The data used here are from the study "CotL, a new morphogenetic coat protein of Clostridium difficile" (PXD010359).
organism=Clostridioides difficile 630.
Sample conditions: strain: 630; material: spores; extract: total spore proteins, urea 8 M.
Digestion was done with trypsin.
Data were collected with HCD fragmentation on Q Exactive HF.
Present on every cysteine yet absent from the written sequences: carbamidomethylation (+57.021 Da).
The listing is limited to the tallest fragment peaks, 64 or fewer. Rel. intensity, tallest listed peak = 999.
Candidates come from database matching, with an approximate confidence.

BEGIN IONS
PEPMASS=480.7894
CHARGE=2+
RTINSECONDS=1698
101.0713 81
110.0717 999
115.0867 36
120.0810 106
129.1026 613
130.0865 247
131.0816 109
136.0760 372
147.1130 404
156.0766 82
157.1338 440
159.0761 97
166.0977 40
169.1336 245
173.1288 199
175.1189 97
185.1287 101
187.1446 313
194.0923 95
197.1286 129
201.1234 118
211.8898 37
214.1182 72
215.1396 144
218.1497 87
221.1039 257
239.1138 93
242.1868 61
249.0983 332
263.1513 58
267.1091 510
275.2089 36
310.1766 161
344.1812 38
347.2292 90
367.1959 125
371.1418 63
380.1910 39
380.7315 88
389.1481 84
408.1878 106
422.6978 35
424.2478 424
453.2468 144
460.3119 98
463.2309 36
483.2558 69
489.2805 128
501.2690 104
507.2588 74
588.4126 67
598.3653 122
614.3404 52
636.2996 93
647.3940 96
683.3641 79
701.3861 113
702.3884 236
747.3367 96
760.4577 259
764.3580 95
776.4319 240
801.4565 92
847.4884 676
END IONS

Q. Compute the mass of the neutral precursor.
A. Take the m/z, subtract 1.00728, multiply what remains by 2, and you get 959.564 Da.

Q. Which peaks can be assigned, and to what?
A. 147.1130 (y1+ +K) | 347.2292 (y3+ +SL) | 460.3119 (y4+ +L) | 588.4126 (y5+ +K) | 760.4577 (y7+ +GD) | 380.7315 (y7++) | 847.4884 (y8+ +S) | 424.2478 (y8++) | 201.1234 (b2+ +IS) | 501.2690 (b5+ +GDK) | 701.3861 (b7+ +LS) | 129.1026 (y1-H2O+) | 130.0865 (y1-NH3+) | 242.1868 (y2-H2O+) | 483.2558 (b5-H2O+) | 173.1288 (a2+)

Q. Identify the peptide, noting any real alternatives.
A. ISGDKLSLK
Match probability: 0.99

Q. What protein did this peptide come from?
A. Sporulation protein yqfc (CD630_24430, Q182D0), residues 52 to 60.